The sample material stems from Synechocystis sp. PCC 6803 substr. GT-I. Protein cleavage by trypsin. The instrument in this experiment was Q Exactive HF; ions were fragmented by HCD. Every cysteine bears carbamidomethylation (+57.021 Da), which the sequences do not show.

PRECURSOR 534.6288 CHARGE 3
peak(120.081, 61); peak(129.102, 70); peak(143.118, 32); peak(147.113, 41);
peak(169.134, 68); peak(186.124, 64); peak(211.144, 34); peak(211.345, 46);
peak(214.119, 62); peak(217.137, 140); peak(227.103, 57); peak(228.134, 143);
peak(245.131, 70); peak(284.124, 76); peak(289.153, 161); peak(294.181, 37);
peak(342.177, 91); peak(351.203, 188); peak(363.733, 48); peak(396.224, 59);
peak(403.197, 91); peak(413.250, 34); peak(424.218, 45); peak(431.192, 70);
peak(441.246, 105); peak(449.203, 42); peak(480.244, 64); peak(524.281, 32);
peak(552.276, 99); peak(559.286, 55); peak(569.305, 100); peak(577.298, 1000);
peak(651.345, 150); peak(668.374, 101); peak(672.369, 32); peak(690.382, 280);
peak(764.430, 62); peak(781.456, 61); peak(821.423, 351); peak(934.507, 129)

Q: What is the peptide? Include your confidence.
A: GGLNVGAVLMLPEGFK
Confidence: very strong, 99%

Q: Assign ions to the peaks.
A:
577.298,y5
821.423,y7
690.382,y6
351.203,y3
289.153,y5²⁺
651.345,b8-NH3
228.134,b3
217.137,int LM-CO
934.507,y8
441.246,b5
668.374,b8
569.305,b7
552.276,b7-NH3
342.177,b4
284.124,int PEG
431.192,int PEGF
245.131,int LM
129.102,y1-H2O
480.244,y4
186.124,int NV-CO
214.119,int NV
764.430,b9-NH3
781.456,b9
120.081,imm. F
227.103,int PE
559.286,y5-H2O
424.218,b5-NH3
147.113,y1
294.181,y2
413.250,a5
211.144,int LP
672.369,y6-H2O

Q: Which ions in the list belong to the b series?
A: b3, b4, b5, b7, b8 and b9.

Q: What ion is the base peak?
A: m/z 577.298 is identified as y5, representing the last 5 residues (PEGFK), charge 1+.